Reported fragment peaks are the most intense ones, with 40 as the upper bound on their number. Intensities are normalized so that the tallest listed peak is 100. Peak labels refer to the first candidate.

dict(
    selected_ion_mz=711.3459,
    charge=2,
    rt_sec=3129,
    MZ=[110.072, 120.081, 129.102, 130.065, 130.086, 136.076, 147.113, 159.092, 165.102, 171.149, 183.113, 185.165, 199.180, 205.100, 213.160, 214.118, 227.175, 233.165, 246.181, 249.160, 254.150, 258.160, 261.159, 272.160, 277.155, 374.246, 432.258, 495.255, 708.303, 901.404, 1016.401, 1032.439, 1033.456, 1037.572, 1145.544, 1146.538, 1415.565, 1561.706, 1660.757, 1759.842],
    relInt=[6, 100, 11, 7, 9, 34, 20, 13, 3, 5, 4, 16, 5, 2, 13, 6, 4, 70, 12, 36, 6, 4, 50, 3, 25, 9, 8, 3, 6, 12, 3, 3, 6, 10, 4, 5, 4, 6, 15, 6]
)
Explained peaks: 147.113 y1 +K, 495.255 y4 +NFS, 901.404 y8, 1032.439 y9 +M, 1145.544 y10 +L, 277.155 b2 +LY, 129.102 y1-H2O, 130.086 y1-NH3, 249.160 a2, 120.081 imm. F, 136.076 imm. Y, 1146.538 y10 iso1
Putative IDs:
* LYLMSTSMNFSK: good
Mods: none
Calculated mass: 1420.6731 Da
Intensity explained: 47%
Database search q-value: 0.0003
Protein: Uncharacterized protein (TPE_1808, S5ZNU5)
Precursor neutral mass: 1420.677 Da
Order not shown by the fragments: L1-Y2, S5-M8, N9-S11
Apparently also in the isolation window: FLLVVNAGNHDKDYDWVK, charge 3, m/z 711.70; its peaks: 246.181 y2, 261.159 b2, 374.246 b3, 432.258 y3, 1561.706 y13, 1759.842 y15

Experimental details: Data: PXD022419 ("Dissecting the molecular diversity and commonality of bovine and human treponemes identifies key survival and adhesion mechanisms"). Experimental condition: organism: Treponema pedis; material: cell pellet. The peptides come from proteins digested with trypsin. The data come from Q Exactive.